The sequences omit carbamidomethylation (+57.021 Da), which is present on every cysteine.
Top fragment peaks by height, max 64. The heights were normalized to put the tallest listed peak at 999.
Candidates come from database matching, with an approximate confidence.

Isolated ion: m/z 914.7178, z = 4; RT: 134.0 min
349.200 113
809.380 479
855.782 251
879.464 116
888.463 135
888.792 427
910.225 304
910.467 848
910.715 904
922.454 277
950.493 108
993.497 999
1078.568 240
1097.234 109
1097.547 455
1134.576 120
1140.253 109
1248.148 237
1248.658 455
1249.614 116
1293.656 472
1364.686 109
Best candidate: HTKPNPMAGVQGGIVEKEAPLHASNVAIFNGETNK
Chance of being right: 0.60
Competing matches: something else [0.40]
Fragment assignments: b3-H2O = 349.200; y7 = 809.380; b26+++ = 888.463; precursor-H2O++++ = 910.225; precursor-NH3++++ = 910.467; precursor-NH3++++ M+1 = 910.715; y8 = 922.454; y9 = 993.497; y32+++ = 1097.234; y21++ = 1134.576; y24++ = 1248.148; y24++ M+1 = 1248.658; y12 = 1293.656; y13 = 1364.686

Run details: Sample: Pseudomonas putida KT2440. Sample details: strain: PaW85 (KT2440 isogenic); material: whole cells; genotype: wild type; medium: M9 glucose + casamino acids; time: mid-log phase. Peptides were produced with trypsin as the protease. Spectrometer: LTQ Orbitrap XL.